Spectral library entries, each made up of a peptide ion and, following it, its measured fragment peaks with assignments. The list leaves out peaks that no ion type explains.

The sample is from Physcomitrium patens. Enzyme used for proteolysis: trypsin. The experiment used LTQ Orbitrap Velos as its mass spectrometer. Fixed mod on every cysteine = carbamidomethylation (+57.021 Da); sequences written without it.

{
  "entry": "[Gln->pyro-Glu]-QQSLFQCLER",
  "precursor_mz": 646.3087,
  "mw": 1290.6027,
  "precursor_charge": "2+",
  "data": [
  {"mass": 175.119, "h": 2, "ion": "y1"},
  {"mass": 240.097, "h": 3, "ion": "b2"},
  {"mass": 304.161, "h": 1, "ion": "y2"},
  {"mass": 309.118, "h": 6, "ion": "b3-H2O"},
  {"mass": 327.129, "h": 11, "ion": "b3"},
  {"mass": 412.216, "h": 4, "ion": "a4"},
  {"mass": 417.245, "h": 3, "ion": "y3"},
  {"mass": 422.203, "h": 4, "ion": "b4-H2O"},
  {"mass": 440.213, "h": 4, "ion": "b4"},
  {"mass": 560.253, "h": 1, "ion": "y4-NH3"},
  {"mass": 577.275, "h": 20, "ion": "y4"},
  {"mass": 587.285, "h": 3, "ion": "b5"},
  {"mass": 688.305, "h": 8, "ion": "y5-NH3"},
  {"mass": 705.333, "h": 41, "ion": "y5"},
  {"mass": 835.382, "h": 3, "ion": "y6-NH3"},
  {"mass": 852.401, "h": 100, "ion": "y6"},
  {"mass": 965.491, "h": 13, "ion": "y7"},
  {"mass": 1052.520, "h": 17, "ion": "y8"}
]
}
Estimated confidence: very high, 99%